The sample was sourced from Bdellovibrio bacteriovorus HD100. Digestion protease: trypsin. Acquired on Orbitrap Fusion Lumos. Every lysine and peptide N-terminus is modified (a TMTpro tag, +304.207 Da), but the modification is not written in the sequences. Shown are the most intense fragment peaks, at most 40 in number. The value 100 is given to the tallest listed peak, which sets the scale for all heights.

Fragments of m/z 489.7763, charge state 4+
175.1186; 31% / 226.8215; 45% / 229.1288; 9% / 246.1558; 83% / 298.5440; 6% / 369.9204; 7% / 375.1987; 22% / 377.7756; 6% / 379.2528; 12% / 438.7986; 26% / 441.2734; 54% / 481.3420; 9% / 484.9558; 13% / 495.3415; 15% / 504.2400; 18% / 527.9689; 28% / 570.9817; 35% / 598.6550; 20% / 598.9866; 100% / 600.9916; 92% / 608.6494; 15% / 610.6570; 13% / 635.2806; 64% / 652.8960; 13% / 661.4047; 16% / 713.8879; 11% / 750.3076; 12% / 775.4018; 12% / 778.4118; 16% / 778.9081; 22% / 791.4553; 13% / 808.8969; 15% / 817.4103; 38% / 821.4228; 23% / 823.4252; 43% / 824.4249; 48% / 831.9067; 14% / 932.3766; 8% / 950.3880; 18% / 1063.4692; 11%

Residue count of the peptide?
The peptide has 11 residues.

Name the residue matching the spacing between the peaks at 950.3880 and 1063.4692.
The gap amounts to 113.0812; the matching residue is leucine or isoleucine (L/I) at residue mass 113.0841.

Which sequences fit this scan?
KRIEADMEEAR
How sure: 99%

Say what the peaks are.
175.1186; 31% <y1> / 226.8215; 45% <none> / 229.1288; 9% <y2-NH3> / 246.1558; 83% <y2> / 298.5440; 6% <b2(3+)> / 369.9204; 7% <none> / 375.1987; 22% <y3> / 377.7756; 6% <none> / 379.2528; 12% <b4(3+)> / 438.7986; 26% <b2-NH3(2+)> / 441.2734; 54% <b6(3+)> / 481.3420; 9% <none> / 484.9558; 13% <b7(3+)> / 495.3415; 15% <b3-NH3(2+)> / 504.2400; 18% <y4> / 527.9689; 28% <b8(3+)> / 570.9817; 35% <b9(3+)> / 598.6550; 20% <none> / 598.9866; 100% <none> / 600.9916; 92% <none> / 608.6494; 15% <none> / 610.6570; 13% <none> / 635.2806; 64% <y5> / 652.8960; 13% <b6-NH3(2+)> / 661.4047; 16% <b6(2+)> / 713.8879; 11% <none> / 750.3076; 12% <y6> / 775.4018; 12% <none> / 778.4118; 16% <none> / 778.9081; 22% <none> / 791.4553; 13% <b8(2+)> / 808.8969; 15% <none> / 817.4103; 38% <none> / 821.4228; 23% <none> / 823.4252; 43% <none> / 824.4249; 48% <none> / 831.9067; 14% <none> / 932.3766; 8% <y8-H2O> / 950.3880; 18% <y8> / 1063.4692; 11% <y9>